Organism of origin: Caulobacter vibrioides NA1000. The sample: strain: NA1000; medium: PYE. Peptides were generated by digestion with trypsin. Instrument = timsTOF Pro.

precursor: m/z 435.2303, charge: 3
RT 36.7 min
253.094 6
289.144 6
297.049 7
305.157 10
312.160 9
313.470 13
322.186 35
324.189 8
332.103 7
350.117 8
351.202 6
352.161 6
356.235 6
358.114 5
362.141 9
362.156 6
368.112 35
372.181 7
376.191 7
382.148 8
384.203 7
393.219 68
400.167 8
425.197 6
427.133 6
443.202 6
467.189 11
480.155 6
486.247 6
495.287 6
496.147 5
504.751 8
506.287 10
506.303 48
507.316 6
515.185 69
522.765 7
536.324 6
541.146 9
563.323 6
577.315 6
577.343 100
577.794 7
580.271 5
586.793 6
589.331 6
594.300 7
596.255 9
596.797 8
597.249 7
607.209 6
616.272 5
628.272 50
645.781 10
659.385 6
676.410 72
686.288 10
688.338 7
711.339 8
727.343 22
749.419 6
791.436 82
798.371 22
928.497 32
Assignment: IFDHDVALAFR [confident]
Calculated monoisotopic mass: 1302.6721 Da; Mass error: -2.3 ppm; Explained intensity: 65%; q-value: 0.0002; Protein: Cobaltochelatase subunit CobS (CCNA_03115, A0A0H3CCB1); Protein positions: 289-299; Species: Caulobacter vibrioides; Observed mass: 1302.669 Da
Explained peaks: 253.09 internal-DH, 305.16 y2-NH3, 322.19 y2, 352.16 internal-HDV, 376.19 b3, 393.22 y3, 467.19 internal-DHDV, 506.30 y4, 515.19 internal-FDHD, 577.34 y5, 586.79 y10-H2O++, 628.27 b5, 659.39 y6-NH3, 676.41 y6, 727.34 b6, 791.44 y7, 798.37 b7, 928.50 y8